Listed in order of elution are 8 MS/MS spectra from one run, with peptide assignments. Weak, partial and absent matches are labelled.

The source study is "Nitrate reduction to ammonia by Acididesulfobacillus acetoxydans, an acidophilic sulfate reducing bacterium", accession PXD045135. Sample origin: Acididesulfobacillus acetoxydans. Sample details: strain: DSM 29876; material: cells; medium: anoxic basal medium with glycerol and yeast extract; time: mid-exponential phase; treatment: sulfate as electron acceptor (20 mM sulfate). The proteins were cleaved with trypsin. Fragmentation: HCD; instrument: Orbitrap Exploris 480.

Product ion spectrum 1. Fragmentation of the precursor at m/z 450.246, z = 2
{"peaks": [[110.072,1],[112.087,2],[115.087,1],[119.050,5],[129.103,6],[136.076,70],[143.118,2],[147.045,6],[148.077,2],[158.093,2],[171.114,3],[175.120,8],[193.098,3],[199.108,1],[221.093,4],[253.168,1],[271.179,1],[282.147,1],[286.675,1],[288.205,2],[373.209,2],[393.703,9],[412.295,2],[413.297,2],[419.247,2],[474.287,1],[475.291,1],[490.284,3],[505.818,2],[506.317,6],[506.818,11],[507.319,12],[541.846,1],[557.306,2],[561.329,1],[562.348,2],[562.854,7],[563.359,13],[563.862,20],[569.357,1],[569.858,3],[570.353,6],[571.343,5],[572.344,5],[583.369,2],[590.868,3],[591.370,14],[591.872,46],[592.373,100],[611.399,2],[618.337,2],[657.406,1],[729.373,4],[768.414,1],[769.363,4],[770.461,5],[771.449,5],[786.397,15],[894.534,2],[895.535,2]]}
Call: IGE[-18.0106]GAAMIR
Confidence in the match: weak, 40%
What each peak is:
- imm. R-NH3, 112.087
- a2+, 143.118
- y1-NH3+, 158.093
- b2+, 171.114
- y1+, 175.120
- y2-NH3+, 271.179
- b3+, 282.147
- y2+, 288.205
- y8++, 393.703
- y3+, 419.247
- y4+, 490.284
- y6+, 618.337
- y7+, 729.373
- y8+, 786.397

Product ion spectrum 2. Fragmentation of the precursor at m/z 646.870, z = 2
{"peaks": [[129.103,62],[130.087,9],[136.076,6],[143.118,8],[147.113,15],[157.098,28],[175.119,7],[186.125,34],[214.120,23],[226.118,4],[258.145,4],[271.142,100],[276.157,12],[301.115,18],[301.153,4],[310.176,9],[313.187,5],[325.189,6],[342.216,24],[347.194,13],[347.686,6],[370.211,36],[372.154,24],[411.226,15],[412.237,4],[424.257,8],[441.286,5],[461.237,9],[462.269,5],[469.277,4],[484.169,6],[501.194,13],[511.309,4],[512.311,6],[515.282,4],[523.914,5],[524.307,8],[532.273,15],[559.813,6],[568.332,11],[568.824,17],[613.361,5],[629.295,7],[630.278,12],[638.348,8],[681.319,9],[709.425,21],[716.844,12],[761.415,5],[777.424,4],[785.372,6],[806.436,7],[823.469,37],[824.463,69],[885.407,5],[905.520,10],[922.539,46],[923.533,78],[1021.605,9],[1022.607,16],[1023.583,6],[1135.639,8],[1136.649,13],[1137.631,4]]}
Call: GVNVVN[+0.9840]GKLTYK
Confidence in the match: moderate, 80%
Next best: GVNVVNGKLTYK with an M+1 precursor [very weak, 15%]
The extra dalton could be deamidation or an isotope peak.
What each peak is (top candidate):
- a2+, 129.103
- y1-NH3+, 130.087
- imm. Y, 136.076
- y1+, 147.113
- b2+, 157.098
- internal-GK, 186.125
- internal-VN, 214.120
- b3+, 271.142
- internal-N[+0.9840]GK, 301.153
- y2+, 310.176
- internal-VNV, 313.187
- a4+, 342.216
- b4+, 370.211
- y3+, 411.226
- a5+, 441.286
- y8++, 462.269
- b5+, 469.277
- y4+, 524.307
- y10-H2O++, 559.813
- y10++, 568.824
- prec-NH3++, 638.348
- y6+, 709.425
- y7-H2O+, 806.436
- y7+, 824.463
- y8-H2O+, 905.520
- y8+, 923.533
- y9+, 1022.607
- y10+, 1136.649

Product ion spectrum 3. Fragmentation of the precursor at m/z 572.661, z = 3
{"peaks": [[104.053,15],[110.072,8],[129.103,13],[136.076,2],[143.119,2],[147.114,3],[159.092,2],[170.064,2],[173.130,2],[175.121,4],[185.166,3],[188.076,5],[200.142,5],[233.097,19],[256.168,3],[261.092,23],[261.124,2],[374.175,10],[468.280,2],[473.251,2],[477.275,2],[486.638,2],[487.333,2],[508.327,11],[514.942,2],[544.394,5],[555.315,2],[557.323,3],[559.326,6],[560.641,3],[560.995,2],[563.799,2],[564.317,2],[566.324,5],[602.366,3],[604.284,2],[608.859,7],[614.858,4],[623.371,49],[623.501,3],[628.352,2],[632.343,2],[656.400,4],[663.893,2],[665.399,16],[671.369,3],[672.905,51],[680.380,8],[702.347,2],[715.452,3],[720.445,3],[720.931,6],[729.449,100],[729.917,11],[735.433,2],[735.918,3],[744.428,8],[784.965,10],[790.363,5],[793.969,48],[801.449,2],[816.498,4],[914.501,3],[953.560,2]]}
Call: NLKSYGVHTLDLAKR with an M+1 precursor
Confidence in the match: strong, 90%
Modified residues: none
What each peak is:
- imm. H, 110.072
- imm. Y, 136.076
- y1+, 175.121
- a2+, 200.142
- y8-H2O++, 468.280
- y8++, 477.275
- y4+, 487.333
- prec-H2O+++, 566.324
- y5+, 602.366
- y11-NH3++, 628.352
- b12++, 671.369
- y12++, 680.380
- y6+, 715.452
- y13-H2O++, 735.433
- y13-NH3++, 735.918
- y13++, 744.428
- y7+, 816.498
- y8+, 953.560

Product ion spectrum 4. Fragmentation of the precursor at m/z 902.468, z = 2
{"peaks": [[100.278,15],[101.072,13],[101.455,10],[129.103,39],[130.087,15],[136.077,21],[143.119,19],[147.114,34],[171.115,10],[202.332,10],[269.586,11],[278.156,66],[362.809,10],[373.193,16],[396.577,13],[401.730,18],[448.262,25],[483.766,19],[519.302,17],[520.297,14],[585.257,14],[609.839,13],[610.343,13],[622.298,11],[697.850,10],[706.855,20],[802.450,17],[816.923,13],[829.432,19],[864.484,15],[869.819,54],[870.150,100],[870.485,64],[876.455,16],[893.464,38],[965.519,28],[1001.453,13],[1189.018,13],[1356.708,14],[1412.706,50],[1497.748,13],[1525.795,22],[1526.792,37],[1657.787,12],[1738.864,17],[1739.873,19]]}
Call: GINGNEPRYPSVAGIMK with an M+1 precursor
Confidence in the match: very strong, 99%
Modified residues: none
What each peak is:
- y1-H2O+, 129.103
- y1-NH3+, 130.087
- imm. Y, 136.077
- a2+, 143.119
- y1+, 147.114
- b2+, 171.115
- y2+, 278.156
- internal-AGIM, 373.193
- y8++, 401.730
- y4+, 448.262
- y5+, 519.302
- b6+, 585.257
- y11++, 609.839
- y11++ iso1, 610.343
- b14-H2O++, 697.850
- b14++, 706.855
- y8+, 802.450
- y15++, 816.923
- prec-NH3++, 893.464
- y9+, 965.519
- b14+, 1412.706
- b15+, 1525.795
- b15+ iso1, 1526.792

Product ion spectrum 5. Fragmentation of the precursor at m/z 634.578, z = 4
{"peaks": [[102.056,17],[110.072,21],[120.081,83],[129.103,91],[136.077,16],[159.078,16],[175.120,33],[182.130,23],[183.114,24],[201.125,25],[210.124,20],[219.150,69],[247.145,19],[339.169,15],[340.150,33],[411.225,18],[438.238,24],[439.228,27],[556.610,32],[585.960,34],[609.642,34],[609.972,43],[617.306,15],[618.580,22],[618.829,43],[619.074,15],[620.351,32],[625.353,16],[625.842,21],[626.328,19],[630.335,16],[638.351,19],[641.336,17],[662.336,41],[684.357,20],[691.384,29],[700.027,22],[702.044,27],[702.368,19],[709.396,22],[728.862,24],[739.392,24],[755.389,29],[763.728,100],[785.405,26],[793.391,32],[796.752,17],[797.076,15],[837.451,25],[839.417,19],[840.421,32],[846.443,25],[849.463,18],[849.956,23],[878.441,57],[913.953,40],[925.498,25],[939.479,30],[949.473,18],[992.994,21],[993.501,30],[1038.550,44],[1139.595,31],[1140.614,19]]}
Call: QVE[-18.0106]VLSAAGLEHQHEGLASM[+15.9949]FKR
Confidence in the match: moderate, 65%
Next best: QVEVLS[-18.0106]AAGLEHQHEGLASM[+15.9949]FKR [very weak, 20%]
Same sequence; the site is what is uncertain.
What each peak is (top candidate):
- imm. E, 102.056
- imm. H, 110.072
- imm. F, 120.081
- internal-SA, 159.078
- y1+, 175.120
- internal-LS-H2O, 183.114
- internal-LS, 201.125
- b2-H2O+, 210.124
- b3+, 339.169
- internal-E[-18.0106]VLS, 411.225
- b4+, 438.238
- b16+++, 556.610
- y15+++, 585.960
- y16+++, 609.642
- y16+++ iso1, 609.972
- prec-CH4SO++++, 618.580
- prec-CH4SO++++ iso1, 618.829
- prec-CH4SO++++ iso2, 619.074
- b6-H2O+, 620.351
- prec-NH3++++, 630.335
- b6+, 638.351
- y18+++, 662.336
- y5+, 684.357
- b7-H2O+, 691.384
- y19+++, 700.027
- b7+, 709.396
- y12++, 728.862
- y6+, 755.389
- y13++, 793.391
- b9+, 837.451
- y15-CH4SO++, 846.443
- y15++, 878.441
- y16++, 913.953
- y8+, 925.498
- y17++, 949.473
- y18++, 992.994
- y18++ iso1, 993.501

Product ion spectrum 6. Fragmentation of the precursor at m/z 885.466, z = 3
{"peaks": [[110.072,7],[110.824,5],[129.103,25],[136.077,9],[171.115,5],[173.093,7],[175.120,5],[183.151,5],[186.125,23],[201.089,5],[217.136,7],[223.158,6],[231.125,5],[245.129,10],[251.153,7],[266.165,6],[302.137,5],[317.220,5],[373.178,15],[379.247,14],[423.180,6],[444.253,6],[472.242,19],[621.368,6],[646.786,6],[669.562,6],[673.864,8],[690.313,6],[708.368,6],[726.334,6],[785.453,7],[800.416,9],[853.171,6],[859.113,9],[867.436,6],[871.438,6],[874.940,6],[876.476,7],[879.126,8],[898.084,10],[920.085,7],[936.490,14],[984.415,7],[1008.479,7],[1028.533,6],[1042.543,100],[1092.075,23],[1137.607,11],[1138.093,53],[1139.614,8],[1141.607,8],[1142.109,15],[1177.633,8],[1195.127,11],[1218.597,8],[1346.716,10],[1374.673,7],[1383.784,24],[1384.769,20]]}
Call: ATEAVVPDFW[+15.9949]QSAPLERPVIEQR
Confidence in the match: very weak, 35%
What each peak is:
- b2+, 173.093
- y1+, 175.120
- b3+, 302.137
- b4+, 373.178
- b5+, 472.242
- y15++, 936.490
- y17++, 1042.543
- y18++, 1092.075
- y19++, 1141.607
- y19++ iso1, 1142.109

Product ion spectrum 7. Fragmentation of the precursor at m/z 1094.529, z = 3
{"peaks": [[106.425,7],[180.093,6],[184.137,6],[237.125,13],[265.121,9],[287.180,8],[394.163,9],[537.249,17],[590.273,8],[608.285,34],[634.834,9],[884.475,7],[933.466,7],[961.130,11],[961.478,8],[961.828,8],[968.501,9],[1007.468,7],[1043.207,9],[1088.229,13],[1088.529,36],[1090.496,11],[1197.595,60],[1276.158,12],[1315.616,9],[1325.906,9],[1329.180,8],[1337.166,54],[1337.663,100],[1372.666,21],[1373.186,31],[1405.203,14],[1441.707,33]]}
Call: EAAQHAPDLEYSWLN[+0.9840]TWPTTPSPDLRER
Confidence in the match: weak, 45%
What each peak is:
- y4++, 287.180
- b5+, 537.249
- b6-H2O+, 590.273
- b6+, 608.285
- y11++, 634.834
- b9+, 933.466
- b17++, 1007.468
- prec-H2O+++, 1088.529
- y22++, 1337.663
- y23++, 1373.186
- y24++, 1441.707

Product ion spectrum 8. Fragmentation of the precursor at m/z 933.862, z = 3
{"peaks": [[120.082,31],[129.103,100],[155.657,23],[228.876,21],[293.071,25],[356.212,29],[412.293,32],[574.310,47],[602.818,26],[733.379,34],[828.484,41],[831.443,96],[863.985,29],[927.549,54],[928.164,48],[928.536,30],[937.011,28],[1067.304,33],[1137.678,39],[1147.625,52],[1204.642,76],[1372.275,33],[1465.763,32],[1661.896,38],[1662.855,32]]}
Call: GIKLTSVEVPIPVNFGPAFEGETIRK with an M+1 precursor
Confidence in the match: strong, 90%
Modified residues: none
What each peak is:
- imm. F, 120.082
- y1-H2O+, 129.103
- b4+, 412.293
- y10++, 574.310
- y11++, 602.818
- y13++, 733.379
- b8+, 828.484
- y15++, 831.443
- b9+, 927.549
- b11+, 1137.678
- y10+, 1147.625
- y11+, 1204.642
- y13+, 1465.763
- y15+, 1661.896